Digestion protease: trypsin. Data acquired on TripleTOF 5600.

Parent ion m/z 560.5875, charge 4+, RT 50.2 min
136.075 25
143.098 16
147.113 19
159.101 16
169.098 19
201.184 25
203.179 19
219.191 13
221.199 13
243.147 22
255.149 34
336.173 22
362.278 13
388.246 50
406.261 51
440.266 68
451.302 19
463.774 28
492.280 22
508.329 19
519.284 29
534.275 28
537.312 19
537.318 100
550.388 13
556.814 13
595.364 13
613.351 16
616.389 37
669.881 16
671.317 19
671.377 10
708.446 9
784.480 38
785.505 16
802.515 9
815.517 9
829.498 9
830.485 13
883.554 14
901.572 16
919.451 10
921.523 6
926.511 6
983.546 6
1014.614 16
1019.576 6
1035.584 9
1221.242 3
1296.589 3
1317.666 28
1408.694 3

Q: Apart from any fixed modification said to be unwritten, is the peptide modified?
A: Yes, record an iTRAQ 8-plex tag on the N-terminus and an iTRAQ 8-plex tag on K16.

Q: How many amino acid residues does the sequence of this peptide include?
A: It contains 16 residues.

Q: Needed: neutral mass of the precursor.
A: The m/z less the proton mass (1.00728), all multiplied by 4, is 2238.321 Da.

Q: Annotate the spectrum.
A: 508.33 y2+ | 595.36 y3+ | 829.50 y5+ | 463.77 y6++ | 983.55 y7+ | 492.28 y7++ | 556.81 y8++ | 613.35 y9++ | 669.88 y10++ | 406.26 b1+ | 616.39 b3+ | 901.57 b6+ | 784.48 b5-H2O+ | 883.55 b6-H2O+

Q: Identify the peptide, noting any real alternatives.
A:
* [+304.2054]-TPLVSVLLEGPPHSGK[+304.2054]: 99%

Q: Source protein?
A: Vesicle-fusing ATPase (NSF, P46459), residues 534 to 549.

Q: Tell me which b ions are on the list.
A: b1, b3 and b6.

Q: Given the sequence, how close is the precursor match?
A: Theoretical m/z = 560.5872, thus error = +0.5 ppm.